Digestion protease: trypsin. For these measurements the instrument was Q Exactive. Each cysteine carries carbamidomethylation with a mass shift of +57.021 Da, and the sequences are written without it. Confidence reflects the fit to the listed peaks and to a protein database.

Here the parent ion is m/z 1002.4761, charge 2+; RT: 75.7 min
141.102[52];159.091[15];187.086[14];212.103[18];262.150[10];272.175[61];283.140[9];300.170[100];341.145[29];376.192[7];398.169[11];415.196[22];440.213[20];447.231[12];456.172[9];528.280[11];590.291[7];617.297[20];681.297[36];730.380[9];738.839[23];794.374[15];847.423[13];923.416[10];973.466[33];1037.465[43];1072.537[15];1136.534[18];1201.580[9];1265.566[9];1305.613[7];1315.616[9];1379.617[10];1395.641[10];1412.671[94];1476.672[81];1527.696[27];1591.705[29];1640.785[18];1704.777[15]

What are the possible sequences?
  IWLDPNEVNEISM(+15.99)ANSR, probability 0.99

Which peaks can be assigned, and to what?
- W immonium, 159.091
- int PN, 212.103
- y2, 262.150
- a2, 272.175
- b2, 300.170
- int PNE, 341.145
- y3, 376.192
- int WLD, 415.196
- int LDPN, 440.213
- y4, 447.231
- int DPNE, 456.172
- b4, 528.280
- y6-CH4SO, 617.297
- y6, 681.297
- y7-CH4SO, 730.380
- y13++, 738.839
- y7, 794.374
- y8, 923.416
- y9-CH4SO, 973.466
- y9, 1037.465
- y10-CH4SO, 1072.537
- y10, 1136.534
- y11-CH4SO, 1201.580
- y11, 1265.566
- y12-CH4SO, 1315.616
- y12, 1379.617
- y13-CH4SO, 1412.671
- y13, 1476.672
- y14-CH4SO, 1527.696
- y14, 1591.705
- y15-CH4SO, 1640.785
- y15, 1704.777

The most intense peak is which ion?
mz=300.170; ion=b2; description=the first 2 residues (IW), charge 1+

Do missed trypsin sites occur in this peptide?
No missed sites.